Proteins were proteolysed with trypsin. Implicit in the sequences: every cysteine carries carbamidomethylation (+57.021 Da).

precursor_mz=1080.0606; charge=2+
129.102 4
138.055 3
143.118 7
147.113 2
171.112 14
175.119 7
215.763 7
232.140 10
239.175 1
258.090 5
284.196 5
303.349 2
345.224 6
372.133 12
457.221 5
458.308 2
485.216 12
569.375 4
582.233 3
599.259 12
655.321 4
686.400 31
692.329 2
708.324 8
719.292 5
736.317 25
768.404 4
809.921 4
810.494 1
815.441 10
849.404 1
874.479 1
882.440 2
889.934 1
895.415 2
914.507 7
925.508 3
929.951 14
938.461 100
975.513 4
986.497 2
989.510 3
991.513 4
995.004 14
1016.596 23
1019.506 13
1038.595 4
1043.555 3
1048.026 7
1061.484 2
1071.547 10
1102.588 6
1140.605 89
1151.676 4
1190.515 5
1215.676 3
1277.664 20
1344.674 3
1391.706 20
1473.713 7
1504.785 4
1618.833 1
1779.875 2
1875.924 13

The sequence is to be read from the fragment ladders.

Precursor m/z 1080.0606 at 2+ works out to 2158.107 Da neutral mass.

y ladder as read from the C-terminus, with water plus a proton (19.018) as the base:
y1 175.119: +156.101 = R
y2 232.140: +57.021 = G
y3 345.224: +113.084 = L/I
y4 458.308: +113.084 = L/I
y6 686.400: +228.092 = a gap consistent with D + L/I, or E + V, or M + P, or N + N
y7 815.441: +129.041 = E
y8 914.507: +99.066 = V
y9 1043.555: +129.048 = E
y10 1140.605: +97.050 = P
y11 1277.664: +137.059 = H
y12 1391.706: +114.042 = N
y13 1504.785: +113.079 = L/I
y14 1618.833: +114.048 = N
y16 1875.924: +257.091 = a gap consistent with C(+57.02) + P, or E + Q
From: last y ion; to: whole peptide (MH+); difference: 283.19 = unidentified residues

b ladder (N-terminus first), start = proton (1.007):
b2 171.112: +170.105 = a gap consistent with A + V, or G + L/I
b3 284.196: +113.084 = L/I
b(n) 655.321: +371.125 = unidentified residues
b(n) 768.404: +113.083 = L/I
b(n) 882.440: +114.036 = N
b(n) 1019.506: +137.066 = H
b(n) 1344.674: +325.168 = unidentified residues
b(n) 1473.713: +129.039 = E

Together the steps give <gap 170.105>L<gap 257.091>NLNHPEVE<gap 228.092>LLGR, with each open stretch written as its mass. Each L may be isoleucine.

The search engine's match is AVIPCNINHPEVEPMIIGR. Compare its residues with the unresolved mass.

AV accounts for the 170.105 gap (calc. 170.106).
PC[+57.0215] accounts for the 257.091 gap (calc. 257.083).
PM accounts for the 228.092 gap (calc. 228.093).
Total: 2158.103 Da calculated, 2158.107 Da from the precursor.

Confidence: 99%
Annotation: [(175.12, "y1 +R"), (232.14, "y2 +G"), (345.22, "y3 +I"), (458.31, "y4 +I"), (686.40, "y6 +PM"), (815.44, "y7 +E"), (914.51, "y8 +V"), (1043.56, "y9 +E"), (1140.61, "y10 +P"), (1277.66, "y11 +H"), (1391.71, "y12 +N"), (1504.79, "y13 +I"), (1618.83, "y14 +N"), (809.92, "y14 2+"), (889.93, "y15 2+ +C"), (1875.92, "y16 +P"), (938.46, "y16 2+"), (995.00, "y17 2+ +I"), (171.11, "b2 +AV"), (284.20, "b3 +I"), (655.32, "b6 +PCN"), (768.40, "b7 +I"), (882.44, "b8 +N"), (1019.51, "b9 +H"), (1344.67, "b12 +PEV"), (1473.71, "b13 +E"), (929.95, "y16-NH3 2+"), (986.50, "y17-NH3 2+"), (143.12, "a2"), (991.51, "a9"), (1071.55, "parent-NH3 2+"), (258.09, "internal PC"), (372.13, "internal PCN"), (485.22, "internal IPCN"), (599.26, "internal PCNIN"), (736.32, "internal PCNINH")]